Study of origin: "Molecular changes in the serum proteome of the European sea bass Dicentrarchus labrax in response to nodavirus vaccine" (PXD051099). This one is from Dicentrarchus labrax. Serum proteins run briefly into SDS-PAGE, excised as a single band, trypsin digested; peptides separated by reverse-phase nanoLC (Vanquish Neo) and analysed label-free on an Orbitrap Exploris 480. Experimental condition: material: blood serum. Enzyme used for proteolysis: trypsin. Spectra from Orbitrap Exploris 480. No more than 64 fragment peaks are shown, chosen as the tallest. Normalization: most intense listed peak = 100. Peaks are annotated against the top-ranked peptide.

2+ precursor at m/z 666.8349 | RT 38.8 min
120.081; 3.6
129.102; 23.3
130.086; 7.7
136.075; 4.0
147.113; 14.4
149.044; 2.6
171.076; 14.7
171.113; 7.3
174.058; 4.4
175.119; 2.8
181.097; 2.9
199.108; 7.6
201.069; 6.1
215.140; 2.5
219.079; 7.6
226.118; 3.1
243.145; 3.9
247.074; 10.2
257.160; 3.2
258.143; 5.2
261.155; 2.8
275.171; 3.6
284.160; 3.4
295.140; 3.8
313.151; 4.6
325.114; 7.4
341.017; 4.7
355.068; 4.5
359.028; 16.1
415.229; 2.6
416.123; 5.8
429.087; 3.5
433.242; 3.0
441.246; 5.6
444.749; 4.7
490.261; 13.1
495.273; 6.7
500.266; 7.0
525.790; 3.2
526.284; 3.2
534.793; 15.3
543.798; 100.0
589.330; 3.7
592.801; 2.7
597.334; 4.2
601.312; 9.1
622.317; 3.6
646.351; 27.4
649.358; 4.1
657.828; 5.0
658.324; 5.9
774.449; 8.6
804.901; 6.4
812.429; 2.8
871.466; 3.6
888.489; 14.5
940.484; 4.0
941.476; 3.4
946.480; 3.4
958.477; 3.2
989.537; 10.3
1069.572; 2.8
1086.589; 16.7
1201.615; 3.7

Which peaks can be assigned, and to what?
129.10 is y1-H2O+ | 130.09 is y1-NH3+ | 147.11 is y1+ | 171.11 is PT-CO internal | 181.10 is PT-H2O internal | 199.11 is PT internal | 219.08 is a2+ | 243.15 is NK internal | 247.07 is b2+ | 257.16 is y2-H2O+ | 258.14 is y2-NH3+ | 275.17 is y2+ | 295.14 is PTN-H2O internal | 313.15 is PTN internal | 415.23 is y4-H2O+ | 433.24 is y4+ | 441.25 is PTNK internal | 444.75 is y9++ | 490.26 is y5+ | 495.27 is y10++ | 534.79 is y11-H2O++ | 543.80 is y11++ | 589.33 is y6+ | 592.80 is y12-NH3++ | 597.33 is PTNKGV internal | 601.31 is y12++ | 646.35 is y7+ | 657.83 is prec-H2O++ | 658.32 is prec-NH3++ | 774.45 is y8+ | 871.47 is y9-NH3+ | 888.49 is y9+ | 989.54 is y10+ | 1069.57 is y11-NH3+ | 1086.59 is y11+ | 1201.62 is y12+

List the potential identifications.
MDPTNKGVGGTQK (confidence 99%)

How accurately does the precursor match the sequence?
A theoretical m/z of 666.8325 puts the error at +3.7 ppm.

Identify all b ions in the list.
b2.

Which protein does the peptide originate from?
Complement C3 (LOC127354389, A0A8C4HN87), residues 930 to 942.

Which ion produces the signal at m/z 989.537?
Assignment for m/z 989.537: y10+, i.e. the last 10 residues (TNKGVGGTQK), charge 1+.